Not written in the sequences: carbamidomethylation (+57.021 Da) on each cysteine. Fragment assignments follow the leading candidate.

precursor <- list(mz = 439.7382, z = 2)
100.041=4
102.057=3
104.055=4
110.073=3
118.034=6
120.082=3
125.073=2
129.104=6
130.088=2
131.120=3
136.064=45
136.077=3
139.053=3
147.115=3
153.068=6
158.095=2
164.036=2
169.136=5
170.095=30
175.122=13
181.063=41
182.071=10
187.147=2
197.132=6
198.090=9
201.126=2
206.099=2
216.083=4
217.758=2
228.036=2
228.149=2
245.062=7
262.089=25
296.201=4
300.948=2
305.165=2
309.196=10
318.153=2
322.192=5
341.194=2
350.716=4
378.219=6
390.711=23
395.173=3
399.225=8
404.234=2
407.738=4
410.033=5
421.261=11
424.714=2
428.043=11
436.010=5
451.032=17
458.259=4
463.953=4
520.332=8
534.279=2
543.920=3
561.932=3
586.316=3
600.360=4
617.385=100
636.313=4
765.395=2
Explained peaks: 104.055: M immonium, 120.082: F immonium, 158.095: y1-NH3, 175.122: y1, 198.090: b2-CH4SO, 245.062: b2-NH3, 262.089: b2, 296.201: int. PVV, 305.165: y2-NH3, 309.196: y5(2+), 322.192: y2, 404.234: y3-NH3, 407.738: parent-CH4SO(2+), 421.261: y3, 520.332: y4, 600.360: y5-NH3, 617.385: y5
Interpretation: NM(ox)PVVFR [0.99]
Modified residues: oxidation on M2; Formula: C39H63N11O10S; Protein: Alpha-ketoacid dehydrogenase subunit beta (pdhB, A0A1D2LSI4); Location: 110-116; Protein's organism: Brochothrix thermosphacta; Order not shown by the fragments: N1-M2

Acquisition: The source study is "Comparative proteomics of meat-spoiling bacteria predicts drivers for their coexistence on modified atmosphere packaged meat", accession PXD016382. Proteolytic enzyme: trypsin. Acquired on Q Exactive HF-X with HCD.